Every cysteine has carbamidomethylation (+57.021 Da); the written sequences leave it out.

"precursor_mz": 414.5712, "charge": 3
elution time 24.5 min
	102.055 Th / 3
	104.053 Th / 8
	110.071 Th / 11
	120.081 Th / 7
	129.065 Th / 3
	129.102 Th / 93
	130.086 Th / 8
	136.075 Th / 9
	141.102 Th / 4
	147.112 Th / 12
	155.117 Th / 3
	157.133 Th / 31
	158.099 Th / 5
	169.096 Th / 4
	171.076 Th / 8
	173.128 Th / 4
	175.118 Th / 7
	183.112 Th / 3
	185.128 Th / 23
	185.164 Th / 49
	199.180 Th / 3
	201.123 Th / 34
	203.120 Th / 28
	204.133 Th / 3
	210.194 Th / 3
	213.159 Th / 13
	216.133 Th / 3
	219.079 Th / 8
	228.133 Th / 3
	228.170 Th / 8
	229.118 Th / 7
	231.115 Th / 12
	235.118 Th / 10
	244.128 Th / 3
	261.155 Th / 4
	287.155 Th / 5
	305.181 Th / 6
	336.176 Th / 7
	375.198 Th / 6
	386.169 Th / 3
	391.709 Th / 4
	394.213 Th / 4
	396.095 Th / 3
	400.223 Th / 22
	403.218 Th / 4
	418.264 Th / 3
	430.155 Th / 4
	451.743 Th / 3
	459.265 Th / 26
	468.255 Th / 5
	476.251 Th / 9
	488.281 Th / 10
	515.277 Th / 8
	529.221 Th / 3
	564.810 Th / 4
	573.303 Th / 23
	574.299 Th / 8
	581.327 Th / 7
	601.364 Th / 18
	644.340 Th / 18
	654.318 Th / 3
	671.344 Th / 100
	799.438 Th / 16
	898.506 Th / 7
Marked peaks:
175.118,y1
459.265,y4
671.344,y6
336.176,y6(2+)
799.438,y7
400.223,y7(2+)
898.506,y8
515.277,y9(2+)
564.810,y10(2+)
213.159,b2
654.318,y6-NH3
391.709,y7-NH3(2+)
185.164,a2
104.053,imm. M
Top hit: LVMVKPDGVQR
Confidence in the match: very high, 99%
Mods: none | Elemental formula: C54H96N16O15S | Monoisotopic mass: 1240.6962 Da | Error: -3.5 ppm | Matched intensity: 35% | Bonds covered: 7 of 10 | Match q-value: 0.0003 | Protein match: Nucleoside diphosphate kinase (LOC116296968, A0A6P8I8H1) | Location: 9-19 | Measured neutral mass: 1240.692 Da | Stretches of unproven order: P6-D7, G8-Q10

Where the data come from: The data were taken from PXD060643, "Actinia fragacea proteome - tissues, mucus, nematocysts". The material is from Actinia fragacea. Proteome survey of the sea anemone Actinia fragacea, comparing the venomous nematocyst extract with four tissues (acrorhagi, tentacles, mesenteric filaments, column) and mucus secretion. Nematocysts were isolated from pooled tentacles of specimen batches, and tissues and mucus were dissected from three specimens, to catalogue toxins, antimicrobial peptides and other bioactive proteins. Protein cleavage by trypsin. The peptide ions were fragmented by HCD; the mass spectrometer was Q Exactive HF.